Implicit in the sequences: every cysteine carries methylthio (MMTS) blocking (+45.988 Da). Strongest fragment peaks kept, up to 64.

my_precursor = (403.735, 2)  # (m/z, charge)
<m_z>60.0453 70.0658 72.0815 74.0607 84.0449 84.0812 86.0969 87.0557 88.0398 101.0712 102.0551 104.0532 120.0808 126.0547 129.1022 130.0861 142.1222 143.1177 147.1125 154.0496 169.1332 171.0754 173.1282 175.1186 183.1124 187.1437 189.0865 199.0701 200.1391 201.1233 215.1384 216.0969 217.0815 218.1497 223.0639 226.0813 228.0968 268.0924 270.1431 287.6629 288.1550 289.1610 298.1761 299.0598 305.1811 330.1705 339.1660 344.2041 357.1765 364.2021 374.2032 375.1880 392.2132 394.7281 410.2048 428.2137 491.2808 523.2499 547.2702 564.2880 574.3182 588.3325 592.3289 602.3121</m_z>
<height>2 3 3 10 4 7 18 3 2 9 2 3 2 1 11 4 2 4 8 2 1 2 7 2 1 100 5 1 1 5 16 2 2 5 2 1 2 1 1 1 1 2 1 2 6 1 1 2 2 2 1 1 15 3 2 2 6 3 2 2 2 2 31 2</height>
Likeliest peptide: TLRFGGR
Match confidence: 55%
Measured neutral mass: 805.455 Da
Explained peaks:
mz,ion
175.1186,y1
289.1610,y3
592.3289,y5
215.1384,b2
288.1550,y5-NH3^2+
74.0607,a1
187.1437,a2
394.7281,prec-H2O^2+
86.0969,L/I immonium
120.0808,F immonium

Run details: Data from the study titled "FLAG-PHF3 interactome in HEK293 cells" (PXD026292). Material from Homo sapiens was analysed. The sample: strain: HEK293T; material: cells (anti-FLAG immunoprecipitate); treatment: empty vector control; time: 48 h after transfection; extract: glycine eluate, trypsin digest. The digest was prepared with trypsin. Peptides were fragmented with HCD and the spectra were recorded on Q Exactive.